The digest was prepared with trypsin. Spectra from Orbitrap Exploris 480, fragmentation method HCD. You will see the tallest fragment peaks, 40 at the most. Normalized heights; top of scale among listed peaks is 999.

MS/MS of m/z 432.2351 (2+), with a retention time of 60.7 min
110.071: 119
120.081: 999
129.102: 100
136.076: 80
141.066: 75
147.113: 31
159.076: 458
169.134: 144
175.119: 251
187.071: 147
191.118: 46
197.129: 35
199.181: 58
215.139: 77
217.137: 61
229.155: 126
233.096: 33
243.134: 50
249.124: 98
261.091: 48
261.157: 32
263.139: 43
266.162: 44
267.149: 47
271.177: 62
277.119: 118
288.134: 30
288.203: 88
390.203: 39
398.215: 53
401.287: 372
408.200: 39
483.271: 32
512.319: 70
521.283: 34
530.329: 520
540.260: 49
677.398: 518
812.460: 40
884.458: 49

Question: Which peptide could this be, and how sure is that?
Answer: {"DAFELIR": 0.99}

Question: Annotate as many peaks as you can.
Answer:
F immonium 120.08
y4 530.33
y5 677.40
a2 159.08
y3 401.29
y1 175.12
b2 187.07
int FE 277.12
int FE-CO 249.12
y2 288.20
int EL-CO 215.14
y4-H2O 512.32
y2-NH3 271.18
int EL 243.13
int FEL 390.20